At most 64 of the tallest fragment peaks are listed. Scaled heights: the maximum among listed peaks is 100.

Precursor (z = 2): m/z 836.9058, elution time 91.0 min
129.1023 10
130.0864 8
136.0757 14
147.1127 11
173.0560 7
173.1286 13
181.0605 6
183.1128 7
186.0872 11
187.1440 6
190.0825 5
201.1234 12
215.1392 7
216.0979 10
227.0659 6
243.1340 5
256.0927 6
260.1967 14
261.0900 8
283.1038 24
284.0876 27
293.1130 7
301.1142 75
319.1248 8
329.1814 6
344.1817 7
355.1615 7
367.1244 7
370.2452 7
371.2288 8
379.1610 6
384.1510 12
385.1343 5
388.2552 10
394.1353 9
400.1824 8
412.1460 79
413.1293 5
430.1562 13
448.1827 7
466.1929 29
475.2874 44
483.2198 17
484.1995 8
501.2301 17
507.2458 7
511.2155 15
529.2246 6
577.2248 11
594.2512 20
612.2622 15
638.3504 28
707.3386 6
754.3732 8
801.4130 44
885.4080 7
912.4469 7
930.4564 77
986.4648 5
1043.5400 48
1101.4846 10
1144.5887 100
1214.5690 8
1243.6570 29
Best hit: EN[Deamidated]GQVTIEYYSQLK, probability 55% or ENGQ[Deamidated]VTIEYYSQLK, probability 45%
Localization is not certain.
Peak annotations (first sequence): y9 (1144.59), b4-H2O (412.15), y7 (930.46), int. N[Deamidated]GQ (301.11), y8 (1043.54), y6 (801.41), y4 (475.29), y10 (1243.66), y5 (638.35), b3-H2O (284.09), a5 (501.23), b6-H2O (612.26), b5-H2O (511.22), y2 (260.20), immonium Y (136.08), int. VT-CO (173.13), b4 (430.16), int. VT (201.12), int. GQ (186.09), y1 (147.11), int. SQ (216.10), y3 (388.26), y1-H2O (129.10), y1-NH3 (130.09), y3-NH3 (371.23), int. N[Deamidated]GQV (400.18), int. TI (215.14), int. VT-H2O (183.11), int. TIE (344.18), y7-H2O (912.45), int. EY (293.11), int. N[Deamidated]G (173.06), int. TIEY (507.25), y3-H2O (370.25), b5 (529.22), b2-H2O (227.07), int. TI-CO (187.14), int. QVT (329.18), int. YSQ (379.16), int. IE (243.13), b4-NH3 (413.13)

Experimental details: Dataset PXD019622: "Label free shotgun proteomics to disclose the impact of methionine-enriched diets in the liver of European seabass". Species sampled: Dicentrarchus labrax. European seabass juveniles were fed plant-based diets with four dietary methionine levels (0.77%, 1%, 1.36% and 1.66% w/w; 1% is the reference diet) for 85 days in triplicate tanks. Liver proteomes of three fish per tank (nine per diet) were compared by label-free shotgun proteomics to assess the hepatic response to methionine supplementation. Conditions of this sample: material: liver; time: 85 days of feeding. enzyme=trypsin. For these measurements the instrument was Q Exactive.